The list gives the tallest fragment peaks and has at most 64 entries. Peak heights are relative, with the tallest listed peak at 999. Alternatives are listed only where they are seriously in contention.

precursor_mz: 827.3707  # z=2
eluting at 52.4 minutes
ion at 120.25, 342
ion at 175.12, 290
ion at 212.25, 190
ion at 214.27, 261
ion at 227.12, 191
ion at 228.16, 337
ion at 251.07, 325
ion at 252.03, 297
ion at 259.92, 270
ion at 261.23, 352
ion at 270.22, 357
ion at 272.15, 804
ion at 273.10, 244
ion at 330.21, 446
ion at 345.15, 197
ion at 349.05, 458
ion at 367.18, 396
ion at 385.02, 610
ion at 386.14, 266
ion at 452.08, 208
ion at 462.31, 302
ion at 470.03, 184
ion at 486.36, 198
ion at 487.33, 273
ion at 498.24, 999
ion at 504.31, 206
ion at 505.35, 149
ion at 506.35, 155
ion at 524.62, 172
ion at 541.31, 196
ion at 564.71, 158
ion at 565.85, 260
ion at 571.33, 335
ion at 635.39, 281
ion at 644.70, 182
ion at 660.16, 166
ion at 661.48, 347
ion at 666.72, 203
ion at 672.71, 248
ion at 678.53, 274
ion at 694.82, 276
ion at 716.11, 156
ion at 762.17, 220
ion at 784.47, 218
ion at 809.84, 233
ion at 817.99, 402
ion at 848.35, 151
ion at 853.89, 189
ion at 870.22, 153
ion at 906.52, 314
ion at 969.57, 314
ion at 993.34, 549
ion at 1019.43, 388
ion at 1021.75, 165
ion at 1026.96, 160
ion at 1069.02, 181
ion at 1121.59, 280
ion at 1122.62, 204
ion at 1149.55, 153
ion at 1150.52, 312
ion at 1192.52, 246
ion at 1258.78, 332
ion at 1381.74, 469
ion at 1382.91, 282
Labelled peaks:
504.31	y(4)
635.39	y(5) +M
906.52	y(7) +DR
993.34	y(8) +S
1121.59	y(9) +Q
1192.52	y(10) +A
349.05	b(3) +FSN
462.31	b(4) +L
661.48	b(6) +AQ
1019.43	b(9) +SDR
1150.52	b(10) +M
817.99	precursor-H2O²⁺
1122.62	y(9)+i
Peptide matches: {"FSNLAQSDRMPEQM": "99%"}
Modifications: none | Elemental formula: C68H108N20O24S2 | Calculated monoisotopic mass: 1652.7287 Da | Intensity explained: 23% | Bond coverage: 7 of 13 | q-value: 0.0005 | Species: Methylorubrum extorquens | Observed mass: 1652.727 Da

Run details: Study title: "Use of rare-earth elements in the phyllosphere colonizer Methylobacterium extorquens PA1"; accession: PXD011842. The analysed material came from Methylorubrum extorquens PA1. Experimental condition: strain: PA1; material: bacterial cells. Protease: trypsin. Fragmentation: HCD; instrument: Orbitrap Fusion. Fragments were measured at unit resolution, so match them within 0.5 m/z.